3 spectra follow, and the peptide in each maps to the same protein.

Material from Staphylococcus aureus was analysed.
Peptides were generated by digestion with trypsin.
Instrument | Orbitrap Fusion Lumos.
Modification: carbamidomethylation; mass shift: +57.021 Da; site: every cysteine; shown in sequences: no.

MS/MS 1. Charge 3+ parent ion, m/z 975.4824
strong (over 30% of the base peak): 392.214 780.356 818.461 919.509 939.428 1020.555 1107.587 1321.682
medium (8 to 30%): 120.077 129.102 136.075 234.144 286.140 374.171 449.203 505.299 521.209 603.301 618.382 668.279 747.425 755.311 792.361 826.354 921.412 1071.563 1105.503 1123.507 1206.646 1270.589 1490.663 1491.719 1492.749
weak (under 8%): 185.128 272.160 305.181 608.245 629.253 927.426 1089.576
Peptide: IASPEFM(ox)FPSFYGIDVSTTAELISASK - 99%
Fragment annotation:
y1-18: 129.10
imm Y: 136.08
b2: 185.13
y2: 234.14
b3: 272.16
internal-GID: 286.14
y3: 305.18
internal-PEF: 374.17
y4: 392.21
internal-YGID: 449.20
y5: 505.30
internal-PEFM(ox): 521.21
y6: 618.38
internal-PEFM(ox)F: 668.28
y7: 747.43
b7: 792.36
y8: 818.46
y9: 919.51
b8-18: 921.41
b8: 939.43
y10: 1020.56
y11-18: 1089.58
b10-18: 1105.50
y11: 1107.59
b10: 1123.51
y12: 1206.65
b11: 1270.59
y13: 1321.68
b13: 1490.66

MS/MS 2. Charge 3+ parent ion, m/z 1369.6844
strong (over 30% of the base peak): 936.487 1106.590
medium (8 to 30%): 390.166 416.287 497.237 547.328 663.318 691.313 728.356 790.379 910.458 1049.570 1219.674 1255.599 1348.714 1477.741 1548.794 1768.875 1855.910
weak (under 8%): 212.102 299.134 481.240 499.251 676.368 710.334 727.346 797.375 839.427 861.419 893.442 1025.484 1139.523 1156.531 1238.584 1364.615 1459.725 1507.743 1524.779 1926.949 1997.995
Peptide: LAQESPVNADMVIGVPNSSLSAASGYAEEIGLPYEMGLVK - 99%
Fragment annotation:
internal-PN: 212.10
internal-PNS: 299.13
internal-PYE: 390.17
y4: 416.29
internal-PVNAD: 497.24
internal-PNSSL: 499.25
y5: 547.33
y6: 676.37
internal-PYEMGL: 691.31
b8: 839.43
b9-17: 893.44
b9: 910.46
y8: 936.49
b10: 1025.48
y9: 1049.57
y10: 1106.59
b11: 1156.53
y11: 1219.67
b12-17: 1238.58
b12: 1255.60
y12: 1348.71
b15-17: 1507.74
b15: 1524.78
y14: 1548.79
y16: 1768.88
y17: 1855.91
y18: 1926.95
y19: 1998.00

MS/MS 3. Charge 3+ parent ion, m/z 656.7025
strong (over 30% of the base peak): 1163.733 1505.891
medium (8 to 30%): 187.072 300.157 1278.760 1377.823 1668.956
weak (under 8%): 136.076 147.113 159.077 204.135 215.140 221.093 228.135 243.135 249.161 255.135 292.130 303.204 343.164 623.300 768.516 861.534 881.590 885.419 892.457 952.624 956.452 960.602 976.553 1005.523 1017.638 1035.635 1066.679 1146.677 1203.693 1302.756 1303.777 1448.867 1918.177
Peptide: DALYGAVDPNAIRPLVVGK - 99%
Fragment annotation:
imm Y: 136.08
y1: 147.11
a2: 159.08
b2: 187.07
y2: 204.14
internal-YG: 221.09
internal-GAV: 228.14
internal-YGA: 292.13
b3: 300.16
y3: 303.20
internal-GAVD: 343.16
y7: 768.52
y8: 881.59
y10: 1066.68
y11: 1163.73
y12: 1278.76
y13: 1377.82
y14: 1448.87
y15: 1505.89
y16: 1668.96

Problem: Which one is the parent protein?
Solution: Amidophosphoribosyltransferase (purF, P65831).

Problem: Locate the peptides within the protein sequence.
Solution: DALYGAVDPNAIRPLVVGK (176-194), LAQESPVNADMVIGVPNSSLSAASGYAEEIGLPYEMGLVK (277-316), IASPEFMFPSFYGIDVSTTAELISASK (384-410).

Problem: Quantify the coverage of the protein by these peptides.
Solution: Of 494 residues, they cover 86 (17%).